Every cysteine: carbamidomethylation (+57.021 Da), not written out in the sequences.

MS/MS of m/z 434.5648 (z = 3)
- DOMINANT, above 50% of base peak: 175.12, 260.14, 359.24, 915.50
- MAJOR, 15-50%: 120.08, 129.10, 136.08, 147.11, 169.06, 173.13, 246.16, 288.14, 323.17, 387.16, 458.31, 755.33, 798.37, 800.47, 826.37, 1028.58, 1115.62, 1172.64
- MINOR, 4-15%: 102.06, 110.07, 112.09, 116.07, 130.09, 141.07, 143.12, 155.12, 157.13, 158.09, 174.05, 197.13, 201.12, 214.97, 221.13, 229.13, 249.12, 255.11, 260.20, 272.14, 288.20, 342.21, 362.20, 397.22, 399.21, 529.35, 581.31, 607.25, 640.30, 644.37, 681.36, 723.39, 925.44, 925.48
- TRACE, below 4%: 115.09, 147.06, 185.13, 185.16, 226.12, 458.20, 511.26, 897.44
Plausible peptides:
#1 EGSIDRDAVLAR [secure, 99%]
Modifications: none; Molecular formula: C53H92N18O20; Theoretical neutral mass: 1300.6735 Da; Error: -0.7 ppm; Matched intensity: 61%; Bonds covered: 11 of 11; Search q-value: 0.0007; Protein: Remorin-like isoform X1 (LOC104227621, A0A1U7WU25); Protein positions: 81-92; Neutral mass: 1300.673 Da; Order taken from the database: none
Annotated peaks:
- y1, 175.12
- y2, 246.16
- y3, 359.24
- y4, 458.31
- y5, 529.35
- y6, 644.37
- y7, 800.47
- y8, 915.50
- y9, 1028.58
- y10, 1115.62
- y11, 1172.64
- y1-NH3, 158.09
- y2-NH3, 229.13
- y3-NH3, 342.21
- b2-H2O, 169.06
- b6-H2O, 640.30
- b7-H2O, 755.33
- b8-H2O, 826.37
- b9-H2O, 925.44
- a1, 102.06
- LA-CO internal, 157.13
- SI-CO internal, 173.13
- LA internal, 185.13
- SI internal, 201.12
- DR internal, 272.14
- DRD internal, 387.16
- DRDA internal, 458.20
- imm R-NH3, 112.09

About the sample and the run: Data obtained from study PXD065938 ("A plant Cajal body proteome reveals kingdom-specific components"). Origin (species): Nicotiana benthamiana. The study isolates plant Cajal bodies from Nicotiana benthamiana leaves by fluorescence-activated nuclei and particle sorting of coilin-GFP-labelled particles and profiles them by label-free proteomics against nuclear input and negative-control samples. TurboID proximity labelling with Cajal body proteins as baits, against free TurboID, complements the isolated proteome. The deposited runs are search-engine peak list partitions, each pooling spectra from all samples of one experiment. Formaldehyde-fixed leaves; FANS then FAPS of CoilinA-GFP particles, ultracentrifugation; or TurboID biotin labelling with streptavidin enrichment. SDS-PAGE in-gel digestion, C18 StageTips; nanoLC-MS/MS on Exploris 480 (top20 HCD) or Q Exactive HF (top7). Sample details: material: leaf; extract: streptavidin-enriched biotinylated proteins; treatment: biotin labelling; method: Q Exactive HF, top7; pooled peak list. Protease: trypsin. Where isotope peaks gave a fragment's charge, it was converted to its singly charged m/z.